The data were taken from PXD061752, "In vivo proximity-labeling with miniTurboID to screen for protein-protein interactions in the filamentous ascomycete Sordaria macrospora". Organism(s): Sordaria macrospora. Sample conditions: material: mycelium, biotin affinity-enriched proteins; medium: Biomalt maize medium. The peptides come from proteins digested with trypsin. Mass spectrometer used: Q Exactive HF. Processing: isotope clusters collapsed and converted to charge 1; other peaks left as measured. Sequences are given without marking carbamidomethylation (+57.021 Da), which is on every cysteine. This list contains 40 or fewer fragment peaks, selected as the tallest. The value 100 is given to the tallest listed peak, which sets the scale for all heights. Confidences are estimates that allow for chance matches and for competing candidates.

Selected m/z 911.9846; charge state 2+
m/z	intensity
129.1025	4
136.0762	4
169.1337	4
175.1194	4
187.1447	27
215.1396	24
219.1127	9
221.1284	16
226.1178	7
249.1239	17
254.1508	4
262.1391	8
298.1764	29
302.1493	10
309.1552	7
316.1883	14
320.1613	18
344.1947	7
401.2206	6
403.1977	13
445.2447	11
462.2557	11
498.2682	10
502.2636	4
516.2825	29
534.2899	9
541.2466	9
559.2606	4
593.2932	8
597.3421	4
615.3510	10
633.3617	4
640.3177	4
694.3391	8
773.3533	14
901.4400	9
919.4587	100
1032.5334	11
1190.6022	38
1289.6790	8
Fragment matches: 919.46 [y9] | 1190.60 [y12] | 516.28 [b5-H2O] | 298.18 [b3-H2O] | 187.14 [a2] | 215.14 [b2] | 320.16 [internal TFA] | 249.12 [internal TF] | 221.13 [internal TF-CO] | 316.19 [b3] | 462.26 [y4] | 1032.53 [y10] | 445.24 [b4-H2O] | 302.15 [internal TFA-H2O] | 615.35 [b6-H2O] | 219.11 [internal FA] | 901.44 [y9-H2O] | 534.29 [b5] | 1289.68 [y13] | 694.34 [y6] | 593.29 [y5] | 262.14 [y2] | 226.12 [internal PGA] | 129.10 [y1-H2O] | 633.36 [b6]
Candidate sequences:
1. TLTFAVGTIPGATMTVDK [99%]
Formula: C81H135N19O26S | Share of listed intensity explained: 82% | Cleavages seen: 10 of 17 | Protein match: WSC domain-containing protein (SMACR_04850, A0A8S8ZXU5) | Protein's organism: Sordaria macrospora | Precursor neutral mass: 1821.955 Da